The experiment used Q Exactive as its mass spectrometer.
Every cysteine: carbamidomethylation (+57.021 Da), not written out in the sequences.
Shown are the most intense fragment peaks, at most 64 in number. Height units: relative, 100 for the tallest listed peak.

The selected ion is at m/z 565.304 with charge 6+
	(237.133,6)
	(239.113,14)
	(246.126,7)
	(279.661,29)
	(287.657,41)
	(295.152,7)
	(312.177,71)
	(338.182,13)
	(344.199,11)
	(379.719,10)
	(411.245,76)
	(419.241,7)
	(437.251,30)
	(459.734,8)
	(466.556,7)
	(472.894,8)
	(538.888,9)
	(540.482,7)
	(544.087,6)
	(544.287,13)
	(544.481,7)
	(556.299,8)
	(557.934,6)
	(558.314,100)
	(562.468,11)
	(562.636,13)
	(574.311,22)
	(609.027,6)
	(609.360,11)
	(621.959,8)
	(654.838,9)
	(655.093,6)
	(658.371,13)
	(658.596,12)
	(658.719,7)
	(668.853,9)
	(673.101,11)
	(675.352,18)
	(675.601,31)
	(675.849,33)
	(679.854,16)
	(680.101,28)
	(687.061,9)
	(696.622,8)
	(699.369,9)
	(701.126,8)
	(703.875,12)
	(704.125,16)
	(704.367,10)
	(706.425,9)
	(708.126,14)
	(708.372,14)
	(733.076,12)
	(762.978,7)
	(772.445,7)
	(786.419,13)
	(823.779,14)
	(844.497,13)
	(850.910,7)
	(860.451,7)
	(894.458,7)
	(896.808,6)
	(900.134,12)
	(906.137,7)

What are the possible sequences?
HTVVHLACICHSFHYIKRLLETLFVHR (99%)

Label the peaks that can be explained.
{"237.133": "VH internal", "239.113": "b2", "279.661": "y4 2+", "287.657": "b5 2+", "295.152": "y2-NH3", "312.177": "y2", "338.182": "b3", "344.199": "b6 2+", "379.719": "b7 2+", "411.245": "y3", "419.241": "b4-H2O", "437.251": "b4", "459.734": "b8 2+", "556.299": "b5-H2O", "558.314": "y4", "562.468": "prec-NH3 6+", "562.636": "prec-NH3 6+ iso1", "574.311": "b5", "609.027": "y14 3+", "609.360": "y14 3+ iso1", "687.061": "y16 3+", "706.425": "y11 2+", "762.978": "y12 2+", "772.445": "y6", "823.779": "y19 3+", "844.497": "y13 2+", "906.137": "b22 3+"}

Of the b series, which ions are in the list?
b2, b3, b4, b5, b6, b7, b8 and b22.

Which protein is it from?
Very-long-chain enoyl-CoA reductase (TECR, Q9NZ01), residues 124 to 150.

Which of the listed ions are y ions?
y2, y3, y4, y6, y11, y12, y13, y14, y16 and y19.